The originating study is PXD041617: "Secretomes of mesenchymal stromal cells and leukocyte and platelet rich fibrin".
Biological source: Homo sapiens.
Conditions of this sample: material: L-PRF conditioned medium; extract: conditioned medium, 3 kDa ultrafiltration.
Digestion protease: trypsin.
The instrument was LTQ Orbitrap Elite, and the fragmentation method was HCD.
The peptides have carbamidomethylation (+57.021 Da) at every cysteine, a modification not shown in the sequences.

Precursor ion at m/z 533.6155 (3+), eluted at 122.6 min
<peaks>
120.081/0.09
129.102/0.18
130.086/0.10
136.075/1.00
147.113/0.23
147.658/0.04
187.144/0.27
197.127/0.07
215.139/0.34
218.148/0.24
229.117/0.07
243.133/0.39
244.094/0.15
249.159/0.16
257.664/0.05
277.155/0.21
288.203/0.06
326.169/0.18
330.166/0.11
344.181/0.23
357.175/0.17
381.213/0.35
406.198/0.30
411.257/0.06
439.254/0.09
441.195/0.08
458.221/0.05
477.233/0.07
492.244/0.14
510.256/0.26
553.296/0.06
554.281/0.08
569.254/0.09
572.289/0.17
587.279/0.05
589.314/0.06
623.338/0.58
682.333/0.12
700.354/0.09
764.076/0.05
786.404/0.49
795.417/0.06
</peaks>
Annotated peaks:
147.113: y(1)
218.148: y(2)
381.213: y(3)
510.256: y(4)
623.338: y(5)
786.404: y(6)
243.133: b(2)
344.181: b(3)
572.289: b(5)
700.354: b(6)
129.102: y(1)-H2O
130.086: y(1)-NH3
492.244: y(4)-H2O
326.169: b(3)-H2O
439.254: b(4)-H2O
554.281: b(5)-H2O
682.333: b(6)-H2O
795.417: b(7)-H2O
215.139: a(2)
229.117: int ID
244.094: int DQ
249.159: int LY-CO
277.155: int LY
330.166: int TID
357.175: int IDQ
406.198: int YLE
458.221: int TIDQ
477.233: int LEYA
136.075: immonium Y
Best candidate: LETIDQLYLEYAK (confidence 0.99)
Calculated mass: 1597.8239 Da
Protein: Alpha-actinin-1 (ACTN1, P12814)
Protein positions: 504-516
Observed mass: 1597.825 Da
Termini: one end was not made by the enzyme